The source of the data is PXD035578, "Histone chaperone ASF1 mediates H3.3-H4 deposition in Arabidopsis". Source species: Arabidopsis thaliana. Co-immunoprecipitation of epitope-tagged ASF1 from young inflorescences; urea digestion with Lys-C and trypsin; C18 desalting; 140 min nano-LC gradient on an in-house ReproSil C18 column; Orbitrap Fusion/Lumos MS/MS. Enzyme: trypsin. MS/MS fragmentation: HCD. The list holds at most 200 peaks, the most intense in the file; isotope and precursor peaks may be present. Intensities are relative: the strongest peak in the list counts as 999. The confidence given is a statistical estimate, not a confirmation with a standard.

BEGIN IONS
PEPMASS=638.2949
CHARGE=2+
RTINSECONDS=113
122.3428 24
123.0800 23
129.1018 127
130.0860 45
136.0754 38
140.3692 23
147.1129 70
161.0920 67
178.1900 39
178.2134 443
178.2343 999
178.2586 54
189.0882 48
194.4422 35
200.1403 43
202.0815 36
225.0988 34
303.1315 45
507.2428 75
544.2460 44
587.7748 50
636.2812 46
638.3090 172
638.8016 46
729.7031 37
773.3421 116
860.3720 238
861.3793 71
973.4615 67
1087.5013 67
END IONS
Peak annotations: 129.1018 is y1-H2O, 130.0860 is y1-NH3, 147.1129 is y1, 161.0920 is a2, 189.0882 is b2, 303.1315 is b3, 507.2428 is y5, 544.2460 is y10²⁺, 587.7748 is y11²⁺, 636.2812 is y6, 773.3421 is y7, 860.3720 is y8, 861.3793 is y8 iso1, 973.4615 is y9, 1087.5013 is y10
Likeliest peptide: TSNLSHETSGDK
How sure: 0.99
Mods: none; Calculated monoisotopic mass: 1274.5739 Da; Cleavages seen: 8 of 11; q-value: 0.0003; Observed mass: 1274.575 Da; Order not fixed by the main ion series: T8-D11